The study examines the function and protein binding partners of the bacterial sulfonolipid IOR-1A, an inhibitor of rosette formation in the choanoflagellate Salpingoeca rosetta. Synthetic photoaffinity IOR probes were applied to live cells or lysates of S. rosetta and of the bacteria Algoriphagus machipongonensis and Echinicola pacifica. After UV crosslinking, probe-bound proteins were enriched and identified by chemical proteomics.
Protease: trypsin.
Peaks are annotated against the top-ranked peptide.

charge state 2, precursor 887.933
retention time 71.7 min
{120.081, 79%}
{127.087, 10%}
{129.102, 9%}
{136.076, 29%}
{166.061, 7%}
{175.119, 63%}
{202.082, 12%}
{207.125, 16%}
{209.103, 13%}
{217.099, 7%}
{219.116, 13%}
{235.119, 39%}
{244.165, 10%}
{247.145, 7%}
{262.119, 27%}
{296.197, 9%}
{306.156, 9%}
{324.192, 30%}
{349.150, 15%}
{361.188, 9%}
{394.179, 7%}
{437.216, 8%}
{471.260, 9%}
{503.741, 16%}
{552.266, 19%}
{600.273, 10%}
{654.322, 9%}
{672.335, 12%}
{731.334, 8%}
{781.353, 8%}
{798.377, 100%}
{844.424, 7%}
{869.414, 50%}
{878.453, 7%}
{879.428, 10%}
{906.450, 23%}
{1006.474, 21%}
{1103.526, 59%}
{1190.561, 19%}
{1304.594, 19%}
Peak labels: 175.119 is y1, 437.216 is y3, 600.273 is y4, 798.377 is y6, 869.414 is y7, 1006.474 is y8, 503.741 is y8++, 1103.526 is y9, 552.266 is y9++, 1190.561 is y10, 1304.594 is y11, 324.192 is b3, 471.260 is b4, 672.335 is b6, 906.450 is b8, 781.353 is y6-NH3, 654.322 is b6-H2O, 296.197 is a3, 878.453 is a8, 202.082 is internal-NS, 207.125 is internal-PH-CO, 209.103 is internal-HA, 235.119 is internal-PH, 247.145 is internal-VF, 262.119 is internal-FN, 306.156 is internal-PHA, 349.150 is internal-FNS, 361.188 is internal-VFN, 120.081 is F immonium, 136.076 is Y immonium
Putative IDs:
1. [Gln->pyro-Glu]-QIVFNSPHAPTYFDR (0.99)
Modified residues: cyclisation to pyroglutamate on the N-terminus | Monoisotopic mass: 1773.8475 Da | Share of listed intensity explained: 89% | Source protein: non-specific serine/threonine protein kinase (PTSG_11567, F2TVY3) | Residues: 452-466 | Protein's organism: Salpingoeca rosetta